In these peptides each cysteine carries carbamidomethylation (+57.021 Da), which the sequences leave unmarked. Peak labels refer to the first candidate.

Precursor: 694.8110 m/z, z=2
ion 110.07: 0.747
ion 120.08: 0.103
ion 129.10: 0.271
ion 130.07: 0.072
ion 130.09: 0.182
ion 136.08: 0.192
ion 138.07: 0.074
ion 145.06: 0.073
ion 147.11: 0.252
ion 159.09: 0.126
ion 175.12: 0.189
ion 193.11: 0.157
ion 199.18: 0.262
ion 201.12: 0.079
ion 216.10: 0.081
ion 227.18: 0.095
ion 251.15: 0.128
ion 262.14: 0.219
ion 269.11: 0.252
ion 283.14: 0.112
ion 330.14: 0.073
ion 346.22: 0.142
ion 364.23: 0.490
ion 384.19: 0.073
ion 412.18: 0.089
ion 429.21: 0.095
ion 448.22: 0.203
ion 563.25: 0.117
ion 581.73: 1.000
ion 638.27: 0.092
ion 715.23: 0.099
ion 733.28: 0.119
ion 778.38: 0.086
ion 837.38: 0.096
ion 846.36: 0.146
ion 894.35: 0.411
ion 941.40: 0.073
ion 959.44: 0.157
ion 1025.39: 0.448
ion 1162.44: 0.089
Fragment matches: y1 +K = 147.11, y2 +D = 262.14, y3 +W = 448.22, y4 +D = 563.25, y7 +SED = 894.35, y8 +M = 1025.39, y9 +H = 1162.44, y9++ = 581.73, y10++ +L = 638.27, b2 +LL = 227.18, b3 +H = 364.23, b8 = 941.40, y1-H2O = 129.10, y1-NH3 = 130.09, b3-H2O = 346.22, a2 = 199.18, internal LH = 251.15, internal HM = 269.11, immonium H = 110.07, immonium W = 159.09
Likeliest peptide: LLHMSEDDWDK [highly likely, 90%]
Mods: none | Calculated monoisotopic mass: 1387.6078 Da | Precursor mass error: -0.3 ppm | Backbone bonds with an ion: 8 of 10 | Source protein: (3R)-3-hydroxyacyl-CoA dehydrogenase (HSD17B8, Q92506) | Residues: 112-122 | Species: Homo sapiens | Measured neutral mass: 1387.607 Da

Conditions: This sample is of Homo sapiens origin. Sample conditions: method: Q Exactive, LC-MS/MS. Frag. method: HCD.